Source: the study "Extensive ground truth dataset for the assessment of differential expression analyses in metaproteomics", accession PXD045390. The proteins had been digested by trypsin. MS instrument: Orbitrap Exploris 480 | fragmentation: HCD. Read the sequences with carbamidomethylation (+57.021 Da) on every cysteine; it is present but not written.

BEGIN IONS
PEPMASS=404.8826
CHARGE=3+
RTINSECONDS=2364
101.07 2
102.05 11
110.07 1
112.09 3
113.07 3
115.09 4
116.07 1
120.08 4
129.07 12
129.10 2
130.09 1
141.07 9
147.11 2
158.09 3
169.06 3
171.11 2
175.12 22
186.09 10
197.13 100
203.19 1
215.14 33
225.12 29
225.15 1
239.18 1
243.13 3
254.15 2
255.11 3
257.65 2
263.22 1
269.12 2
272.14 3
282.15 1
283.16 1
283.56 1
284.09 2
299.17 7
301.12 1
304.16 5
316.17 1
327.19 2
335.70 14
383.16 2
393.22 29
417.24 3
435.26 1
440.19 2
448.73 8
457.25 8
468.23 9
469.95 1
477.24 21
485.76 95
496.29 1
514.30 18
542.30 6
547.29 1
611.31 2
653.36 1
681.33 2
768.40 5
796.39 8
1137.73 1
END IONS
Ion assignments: 175.12 y(1) +R; 304.16 y(2) +E; 417.24 y(3) +I; 514.30 y(4) +P; 257.65 y(4) 2+; 335.70 y(5) 2+ +R; 393.22 y(6) 2+ +D; 457.25 y(7) 2+ +Q; 485.76 y(8) 2+ +G; 542.30 y(9) 2+ +L; 243.13 b(2) +EL; 796.39 b(7); 158.09 y(1)-NH3; 327.19 y(5)-NH3 2+; 768.40 y(6)-NH3; 448.73 y(7)-NH3 2+; 477.24 y(8)-NH3 2+; 225.12 b(2)-H2O; 282.15 b(3)-H2O; 681.33 b(6)-H2O; 102.05 a(1); 215.14 a(2); 171.11 int(LG); 186.09 int(GQ); 272.14 int(DR); 299.17 int(LGQ); 101.07 Q immonium; 112.09 R-NH3 immonium
Likeliest peptide: ELGQDRPIER 0.99
Precursor mass error: +0.1 ppm; Cleavages seen: 9 of 9; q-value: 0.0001; Precursor neutral mass: 1211.626 Da; Order taken from the database: none